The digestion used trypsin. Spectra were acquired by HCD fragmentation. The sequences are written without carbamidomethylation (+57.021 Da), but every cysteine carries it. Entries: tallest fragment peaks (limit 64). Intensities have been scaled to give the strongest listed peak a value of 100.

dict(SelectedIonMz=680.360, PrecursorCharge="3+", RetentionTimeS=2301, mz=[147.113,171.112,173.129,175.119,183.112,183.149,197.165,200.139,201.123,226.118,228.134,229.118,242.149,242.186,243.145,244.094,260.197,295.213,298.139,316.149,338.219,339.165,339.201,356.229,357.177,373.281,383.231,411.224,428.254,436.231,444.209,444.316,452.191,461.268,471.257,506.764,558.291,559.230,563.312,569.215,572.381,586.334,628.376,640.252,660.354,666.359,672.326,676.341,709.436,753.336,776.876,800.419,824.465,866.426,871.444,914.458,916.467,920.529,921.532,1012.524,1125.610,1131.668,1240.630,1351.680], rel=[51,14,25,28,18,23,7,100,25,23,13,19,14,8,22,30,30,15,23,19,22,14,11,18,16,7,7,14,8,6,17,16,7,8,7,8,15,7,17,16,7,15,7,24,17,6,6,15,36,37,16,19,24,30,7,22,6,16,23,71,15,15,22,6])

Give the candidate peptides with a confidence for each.
(carb)-AKLDSLQDIGMDHQALLK [near certain, 99%]

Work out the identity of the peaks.
147.113: y1 | 260.197: y2 | 373.281: y3 | 444.316: y4 | 572.381: y5 | 709.436: y6 | 824.465: y7 | 1012.524: y9 | 506.764: y9++ | 1125.610: y10 | 563.312: y10++ | 1240.630: y11 | 243.145: b2 | 356.229: b3 | 471.257: b4 | 558.291: b5 | 914.458: b8 | 242.186: y2-H2O | 1351.680: y12-NH3 | 676.341: y12-NH3++ | 226.118: b2-NH3 | 338.219: b3-H2O | 339.201: b3-NH3 | 298.139: internal-LDS-H2O | 316.149: internal-LDS | 357.177: internal-LQD | 444.209: internal-DSLQ | 452.191: internal-DHQA

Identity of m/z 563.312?
What appears at m/z 563.312 is y10++, namely the last 10 residues (IGMDHQALLK), charge 2+.

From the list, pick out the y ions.
y1, y2, y3, y4, y5, y6, y7, y9, y10 and y11.